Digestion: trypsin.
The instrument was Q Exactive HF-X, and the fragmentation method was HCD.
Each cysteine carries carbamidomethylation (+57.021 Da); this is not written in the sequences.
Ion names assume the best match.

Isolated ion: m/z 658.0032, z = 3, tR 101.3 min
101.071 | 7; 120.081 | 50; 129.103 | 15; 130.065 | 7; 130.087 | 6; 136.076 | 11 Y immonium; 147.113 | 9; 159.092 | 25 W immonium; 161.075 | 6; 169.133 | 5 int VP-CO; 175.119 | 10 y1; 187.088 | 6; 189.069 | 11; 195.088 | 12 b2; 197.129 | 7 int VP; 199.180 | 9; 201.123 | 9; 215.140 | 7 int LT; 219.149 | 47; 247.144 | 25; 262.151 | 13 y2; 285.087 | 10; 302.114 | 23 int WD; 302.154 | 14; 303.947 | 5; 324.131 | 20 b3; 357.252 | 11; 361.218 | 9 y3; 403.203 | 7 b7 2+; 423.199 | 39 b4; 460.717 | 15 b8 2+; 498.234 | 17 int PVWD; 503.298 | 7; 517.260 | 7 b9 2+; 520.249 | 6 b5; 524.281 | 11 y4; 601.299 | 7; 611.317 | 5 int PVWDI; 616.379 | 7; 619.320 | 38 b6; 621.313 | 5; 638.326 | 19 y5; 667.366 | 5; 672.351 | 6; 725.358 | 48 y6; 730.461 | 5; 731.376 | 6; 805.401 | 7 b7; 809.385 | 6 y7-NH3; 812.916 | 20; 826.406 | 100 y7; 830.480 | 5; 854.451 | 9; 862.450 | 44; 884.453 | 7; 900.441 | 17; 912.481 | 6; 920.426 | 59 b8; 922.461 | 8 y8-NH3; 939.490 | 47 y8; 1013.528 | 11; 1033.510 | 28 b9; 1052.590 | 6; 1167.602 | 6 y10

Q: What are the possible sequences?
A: GHEVPVWDILTSNYVSR (confidence 99%)

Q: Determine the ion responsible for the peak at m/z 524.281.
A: The ion y4 accounts for m/z 524.281: the last 4 residues (YVSR), charge 1+.

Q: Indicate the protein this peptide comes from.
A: Epiplakin (Eppk1, Q8R0W0), residues 2531 to 2547.

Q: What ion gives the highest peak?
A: You are looking at y7 at m/z 826.406, which corresponds to the last 7 residues (TSNYVSR), charge 1+.

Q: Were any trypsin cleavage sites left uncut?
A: Zero.